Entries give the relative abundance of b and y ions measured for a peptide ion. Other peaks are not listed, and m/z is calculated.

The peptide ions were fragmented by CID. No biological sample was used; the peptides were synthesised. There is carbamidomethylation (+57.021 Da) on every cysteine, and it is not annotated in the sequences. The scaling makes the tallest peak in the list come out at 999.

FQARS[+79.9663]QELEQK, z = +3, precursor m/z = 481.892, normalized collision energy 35
147.113 20 y1
259.153 110 y4++
275.171 80 y2
276.134 270 b2
323.674 10 y5++
335.639 20 b5++
347.171 20 b3
399.668 30 b6++
404.214 60 y3
464.190 480 b7++
503.272 20 b4
517.298 120 y4
520.732 40 b8++
549.253 70 y8++
584.772 999 y9++
585.253 470 b9++
646.341 30 y5
648.801 80 y10++

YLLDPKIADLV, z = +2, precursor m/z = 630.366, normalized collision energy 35
231.170 50 y2
277.155 450 b2
346.197 20 y3
378.237 20 y7++
390.239 120 b3
492.292 40 y9++
505.266 490 b4
515.284 150 b9++
530.318 10 y5
548.834 20 y10++
571.826 999 b10++
602.318 20 b5
658.413 10 y6
730.413 20 b6
755.466 589 y7
843.497 40 b7
870.493 320 y8
914.535 80 b8
983.577 579 y9
1029.562 270 b9
1096.661 10 y10
1142.646 150 b10

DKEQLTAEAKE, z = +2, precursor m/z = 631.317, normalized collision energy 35
244.129 90 b2
276.155 140 y2
347.193 350 y3
373.172 230 b3
445.235 20 y8++
458.225 100 b8++
476.235 120 y4
493.743 10 b9++
501.230 160 b4
509.756 60 y9++
547.272 250 y5
557.791 110 b10++
573.804 999 y10++
614.314 400 b5
648.320 430 y6
715.362 140 b6
761.404 330 y7
786.399 170 b7
889.463 350 y8
915.442 500 b8
986.479 669 b9
1018.505 629 y9
1114.574 110 b10

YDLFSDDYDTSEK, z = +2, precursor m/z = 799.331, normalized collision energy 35
279.098 80 b2
363.187 40 y3
392.182 170 b3
464.235 70 y4
539.250 110 b4
579.262 80 y5
603.743 20 y10++
626.282 50 b5
660.286 210 y11++
741.309 50 b6
742.325 120 y6
856.336 60 b7
857.352 150 y7
972.379 270 y8
1019.399 40 b8
1059.411 999 y9
1134.426 50 b9
1206.480 480 y10
1235.474 30 b10
1319.564 140 y11
1434.591 20 y12
1451.548 20 b12